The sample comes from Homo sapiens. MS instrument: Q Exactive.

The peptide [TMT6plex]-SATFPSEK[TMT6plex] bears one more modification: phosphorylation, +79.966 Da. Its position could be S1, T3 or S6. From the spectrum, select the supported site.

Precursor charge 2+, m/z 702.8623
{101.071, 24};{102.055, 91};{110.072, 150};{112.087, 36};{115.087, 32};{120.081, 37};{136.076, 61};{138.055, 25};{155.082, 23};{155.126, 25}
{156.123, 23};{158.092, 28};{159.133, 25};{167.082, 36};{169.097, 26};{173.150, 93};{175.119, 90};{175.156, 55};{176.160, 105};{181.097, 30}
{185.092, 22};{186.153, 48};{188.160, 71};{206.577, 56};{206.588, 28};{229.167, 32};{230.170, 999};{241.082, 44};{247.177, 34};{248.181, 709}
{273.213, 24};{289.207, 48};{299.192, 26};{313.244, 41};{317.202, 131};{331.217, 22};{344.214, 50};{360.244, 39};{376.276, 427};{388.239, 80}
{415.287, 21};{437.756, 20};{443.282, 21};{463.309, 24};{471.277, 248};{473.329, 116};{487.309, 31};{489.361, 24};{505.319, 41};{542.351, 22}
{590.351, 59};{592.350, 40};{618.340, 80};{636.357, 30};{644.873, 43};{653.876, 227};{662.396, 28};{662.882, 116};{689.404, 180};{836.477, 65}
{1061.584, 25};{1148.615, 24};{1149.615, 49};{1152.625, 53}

The site of modification is T3; the peptide is [TMT6plex]-SAT[Phospho]FPSEK[TMT6plex]. T3, not S1, is consistent with b1 at 317.202 and b2 at 388.239. The assignment to T3 agrees with y3 at 592.350, y4 at 689.404 and y5 at 836.477, while the assignment to S6 does not.

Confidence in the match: almost certain, 99%
Fragment annotation:
  230.170 tag ion
  376.276 y1
  471.277 b3-H3PO4
  653.876 parent-H3PO4++
  689.404 y4
  317.202 b1
  102.055 immonium E
  388.239 b2
  618.340 b4-H3PO4
  836.477 y5
  289.207 a1
  505.319 y2
  592.350 y3
  360.244 a2
  120.081 immonium F
  487.309 y2-H2O